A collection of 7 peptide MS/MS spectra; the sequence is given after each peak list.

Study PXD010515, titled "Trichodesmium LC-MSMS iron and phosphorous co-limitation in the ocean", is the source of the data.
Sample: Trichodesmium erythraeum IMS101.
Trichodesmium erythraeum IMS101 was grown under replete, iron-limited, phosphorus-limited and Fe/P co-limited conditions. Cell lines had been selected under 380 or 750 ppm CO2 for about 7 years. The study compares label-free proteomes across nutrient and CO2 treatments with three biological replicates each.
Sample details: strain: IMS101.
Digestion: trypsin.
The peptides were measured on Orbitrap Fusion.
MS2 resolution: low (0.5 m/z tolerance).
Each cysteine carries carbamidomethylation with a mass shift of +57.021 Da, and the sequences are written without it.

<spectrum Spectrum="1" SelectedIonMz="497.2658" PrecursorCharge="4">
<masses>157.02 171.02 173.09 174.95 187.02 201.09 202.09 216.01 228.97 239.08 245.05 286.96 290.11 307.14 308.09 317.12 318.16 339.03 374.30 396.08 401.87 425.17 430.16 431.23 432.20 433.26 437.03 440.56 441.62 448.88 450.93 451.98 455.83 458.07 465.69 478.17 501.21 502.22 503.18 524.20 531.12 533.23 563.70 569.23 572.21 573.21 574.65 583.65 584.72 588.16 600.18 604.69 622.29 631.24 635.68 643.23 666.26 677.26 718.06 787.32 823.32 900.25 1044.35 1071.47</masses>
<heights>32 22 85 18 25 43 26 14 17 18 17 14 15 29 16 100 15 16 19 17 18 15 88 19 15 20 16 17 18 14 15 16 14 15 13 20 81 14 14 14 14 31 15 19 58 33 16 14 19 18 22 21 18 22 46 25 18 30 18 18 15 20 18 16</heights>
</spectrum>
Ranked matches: {"SLVSFSEHALQSGAAALAAR": "99%"}
Elemental formula: C86H140N26O28; Explained intensity: 41%; Bond coverage: 9 of 19
Fragment assignments: 157.02 -> y1-H2O, 173.09 -> a2, 174.95 -> y1, 201.09 -> b2, 317.12 -> y3, 430.16 -> y4, 431.23 -> y4 13C, 458.07 -> y10++, 501.21 -> y5, 502.22 -> y5 13C, 572.21 -> y6, 600.18 -> b11++, 643.23 -> y7, 787.32 -> y9, 1071.47 -> b10

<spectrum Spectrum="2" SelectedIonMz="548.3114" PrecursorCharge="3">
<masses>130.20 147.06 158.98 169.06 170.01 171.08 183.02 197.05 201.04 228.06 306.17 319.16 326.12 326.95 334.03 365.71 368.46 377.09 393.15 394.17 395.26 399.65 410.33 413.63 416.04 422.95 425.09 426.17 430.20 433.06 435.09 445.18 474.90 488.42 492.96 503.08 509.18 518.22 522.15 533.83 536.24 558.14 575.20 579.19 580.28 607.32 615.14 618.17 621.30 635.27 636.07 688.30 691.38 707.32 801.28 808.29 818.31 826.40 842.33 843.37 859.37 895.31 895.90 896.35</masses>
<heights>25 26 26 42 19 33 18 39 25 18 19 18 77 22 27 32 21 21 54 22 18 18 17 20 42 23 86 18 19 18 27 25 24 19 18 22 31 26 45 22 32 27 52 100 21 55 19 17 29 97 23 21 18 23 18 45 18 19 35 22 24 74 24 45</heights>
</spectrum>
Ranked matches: {"VPVEPLLSTQWFVK": "99%"}
Elemental formula: C80H123N17O20; Explained intensity: 38%; Bond coverage: 10 of 13
Fragment assignments: 147.06 -> y1, 158.98 -> Imm-W, 169.06 -> a2, 197.05 -> b2, 228.06 -> y2-H2O, 365.71 -> b7-H2O++, 393.15 -> y3, 425.09 -> b4, 426.17 -> b4 13C, 522.15 -> b5, 579.19 -> y4, 580.28 -> y4 13C, 635.27 -> b6, 707.32 -> y5, 808.29 -> y6, 895.31 -> y7

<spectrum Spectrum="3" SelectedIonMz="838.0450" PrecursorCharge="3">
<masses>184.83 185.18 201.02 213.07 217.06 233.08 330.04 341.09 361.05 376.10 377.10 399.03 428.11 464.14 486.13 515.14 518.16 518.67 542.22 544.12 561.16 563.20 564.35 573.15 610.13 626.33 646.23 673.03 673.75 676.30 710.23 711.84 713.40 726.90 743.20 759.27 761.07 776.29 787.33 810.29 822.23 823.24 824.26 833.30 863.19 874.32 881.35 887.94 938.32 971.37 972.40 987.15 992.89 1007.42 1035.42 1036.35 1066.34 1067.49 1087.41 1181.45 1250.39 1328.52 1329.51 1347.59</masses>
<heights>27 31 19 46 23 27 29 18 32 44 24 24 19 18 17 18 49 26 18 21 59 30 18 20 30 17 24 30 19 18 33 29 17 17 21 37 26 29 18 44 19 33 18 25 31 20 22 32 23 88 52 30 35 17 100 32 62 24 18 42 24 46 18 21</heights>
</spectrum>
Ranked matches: {"IVVDDPFNSDPYDPDLM[+15.9949]SDSVR": "90%"}
Elemental formula: C108H162N26O41S; Explained intensity: 27%; Bond coverage: 8 of 21
Fragment assignments: 185.18 -> a2, 213.07 -> b2, 361.05 -> y3, 518.16 -> y9++, 542.22 -> b5, 563.20 -> y5, 673.03 -> b12-H2O++, 710.23 -> y6, 823.24 -> y7, 824.26 -> y7 13C, 938.32 -> y8, 1035.42 -> y9, 1036.35 -> y9 13C, 1181.45 -> b11-H2O

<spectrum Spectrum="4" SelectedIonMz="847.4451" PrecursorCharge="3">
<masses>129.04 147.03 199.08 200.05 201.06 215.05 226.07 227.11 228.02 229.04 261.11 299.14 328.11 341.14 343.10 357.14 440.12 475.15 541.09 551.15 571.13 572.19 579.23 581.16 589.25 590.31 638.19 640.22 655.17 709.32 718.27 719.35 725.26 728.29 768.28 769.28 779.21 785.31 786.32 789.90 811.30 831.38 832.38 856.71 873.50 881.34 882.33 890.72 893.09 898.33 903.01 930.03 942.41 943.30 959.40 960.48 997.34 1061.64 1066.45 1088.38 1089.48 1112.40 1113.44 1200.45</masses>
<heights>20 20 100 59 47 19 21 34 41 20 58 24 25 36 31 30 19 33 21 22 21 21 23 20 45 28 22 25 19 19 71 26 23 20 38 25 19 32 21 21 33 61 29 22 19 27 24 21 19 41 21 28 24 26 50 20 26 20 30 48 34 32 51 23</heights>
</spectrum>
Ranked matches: {"IINGNTDGLVDINLEQLENTINK": "99%"}
Elemental formula: C108H182N30O40; Explained intensity: 50%; Bond coverage: 15 of 22
Fragment assignments: 129.04 -> y1-H2O, 147.03 -> y1, 199.08 -> a2, 227.11 -> b2, 261.11 -> y2, 341.14 -> b3, 357.14 -> y3-NH3, 475.15 -> y4, 589.25 -> y5, 718.27 -> y6, 719.35 -> y6 13C, 728.29 -> b7, 768.28 -> b8-NH3, 785.31 -> b8, 831.38 -> y7, 832.38 -> y7 13C, 881.34 -> b9-NH3, 898.33 -> b9, 903.01 -> b17-H2O++, 942.41 -> y8-NH3, 959.40 -> y8, 960.48 -> y8 13C, 997.34 -> b10, 1088.38 -> y9, 1089.48 -> y9 13C, 1112.40 -> b11

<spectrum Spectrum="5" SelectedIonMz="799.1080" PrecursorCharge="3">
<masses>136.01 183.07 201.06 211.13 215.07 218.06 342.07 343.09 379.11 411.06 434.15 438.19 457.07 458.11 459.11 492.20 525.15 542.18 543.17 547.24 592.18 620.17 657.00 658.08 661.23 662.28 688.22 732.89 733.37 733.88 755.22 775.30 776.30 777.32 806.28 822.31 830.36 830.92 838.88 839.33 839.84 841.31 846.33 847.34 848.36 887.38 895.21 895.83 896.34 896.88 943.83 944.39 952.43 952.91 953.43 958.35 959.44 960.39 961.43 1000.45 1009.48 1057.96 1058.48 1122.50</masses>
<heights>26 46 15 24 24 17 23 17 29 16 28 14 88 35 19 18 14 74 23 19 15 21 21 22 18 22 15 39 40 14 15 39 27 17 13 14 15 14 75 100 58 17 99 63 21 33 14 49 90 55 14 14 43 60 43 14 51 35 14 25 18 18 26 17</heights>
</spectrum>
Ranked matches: {"[-17.0265]-QAVPLLNPDRPLVGTGLEPQAAR": "90%"}
Elemental formula: C106H175N31O32; Explained intensity: 28%; Bond coverage: 10 of 22
Fragment assignments: 183.07 -> b2, 379.11 -> b4, 492.20 -> b5, 525.15 -> y5-NH3, 542.18 -> y5, 543.17 -> y5 13C, 733.37 -> y14++, 806.28 -> b16++, 839.33 -> y16++, 841.31 -> y8, 896.34 -> y17++, 952.91 -> y18++, 1009.48 -> y19++, 1057.96 -> y20++

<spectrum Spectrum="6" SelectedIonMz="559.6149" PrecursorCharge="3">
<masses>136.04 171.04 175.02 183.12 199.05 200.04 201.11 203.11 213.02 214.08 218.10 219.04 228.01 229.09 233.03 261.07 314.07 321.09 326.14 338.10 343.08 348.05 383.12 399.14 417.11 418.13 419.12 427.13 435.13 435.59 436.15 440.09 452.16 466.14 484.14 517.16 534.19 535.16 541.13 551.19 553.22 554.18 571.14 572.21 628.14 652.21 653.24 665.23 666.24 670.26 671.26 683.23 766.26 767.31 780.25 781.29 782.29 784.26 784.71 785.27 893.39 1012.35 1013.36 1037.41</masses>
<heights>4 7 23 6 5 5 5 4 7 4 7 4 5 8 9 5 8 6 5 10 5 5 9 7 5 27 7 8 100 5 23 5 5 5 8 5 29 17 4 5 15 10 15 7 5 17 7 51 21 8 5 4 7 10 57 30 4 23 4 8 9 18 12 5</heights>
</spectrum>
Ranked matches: {"TPDLGSVNLDMVPYR": "98%"}
Elemental formula: C73H117N19O24S; Explained intensity: 71%; Bond coverage: 13 of 14
Fragment assignments: 136.04 -> Imm-Y, 171.04 -> a2, 175.02 -> y1, 199.05 -> b2, 218.10 -> y3++, 314.07 -> b3, 321.09 -> y2-NH3, 338.10 -> y2, 399.14 -> a4, 417.11 -> y3-H2O, 418.13 -> y3-NH3, 419.12 -> y3-NH3 13C, 427.13 -> b4, 435.13 -> y3, 440.09 -> b9-H2O++, 466.14 -> b5-H2O, 484.14 -> b5, 517.16 -> y4-NH3, 534.19 -> y4, 571.14 -> b6, 652.21 -> b7-H2O, 653.24 -> b7-H2O 13C, 665.23 -> y5, 666.24 -> y5 13C, 670.26 -> b7, 766.26 -> b8-H2O, 780.25 -> y6, 781.29 -> y6 13C, 784.26 -> b8, 893.39 -> y7, 1012.35 -> b10, 1013.36 -> b10 13C

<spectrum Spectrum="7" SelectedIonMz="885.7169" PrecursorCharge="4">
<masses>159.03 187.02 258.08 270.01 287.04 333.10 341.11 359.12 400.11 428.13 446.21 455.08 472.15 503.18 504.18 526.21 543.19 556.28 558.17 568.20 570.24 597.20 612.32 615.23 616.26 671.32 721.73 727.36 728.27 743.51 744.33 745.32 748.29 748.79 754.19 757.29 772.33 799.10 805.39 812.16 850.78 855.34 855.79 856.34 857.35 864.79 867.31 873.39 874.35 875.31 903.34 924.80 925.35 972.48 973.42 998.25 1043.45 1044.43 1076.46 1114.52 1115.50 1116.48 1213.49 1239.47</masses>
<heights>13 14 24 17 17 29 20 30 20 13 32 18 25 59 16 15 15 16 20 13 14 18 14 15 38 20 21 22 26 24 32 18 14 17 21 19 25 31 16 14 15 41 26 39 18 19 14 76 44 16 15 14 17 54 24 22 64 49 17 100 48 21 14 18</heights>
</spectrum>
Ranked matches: {"GTEAIAQTLADKQDAITIIGGGDSVAAVEQLGLGEK": "99%"}
Elemental formula: C151H255N41O56; Explained intensity: 62%; Bond coverage: 17 of 35
Fragment assignments: 159.03 -> b2, 258.08 -> y2-H2O, 270.01 -> b3-H2O, 333.10 -> y3, 341.11 -> b4-H2O, 359.12 -> b4, 428.13 -> y4-H2O, 446.21 -> y4, 472.15 -> b5, 503.18 -> y5, 504.18 -> y5 13C, 543.19 -> b6, 616.26 -> y6, 671.32 -> b7, 721.73 -> b14++, 727.36 -> y7-NH3, 744.33 -> y7, 745.32 -> y7 13C, 757.29 -> b15++, 772.33 -> b8, 855.34 -> y8-H2O or b17-H2O++, 867.31 -> b9-H2O, 873.39 -> y8, 874.35 -> y8 13C, 972.48 -> y9, 973.42 -> y9 13C, 1043.45 -> y10, 1044.43 -> y10 13C, 1114.52 -> y11, 1115.50 -> y11 13C, 1213.49 -> b25++ or y12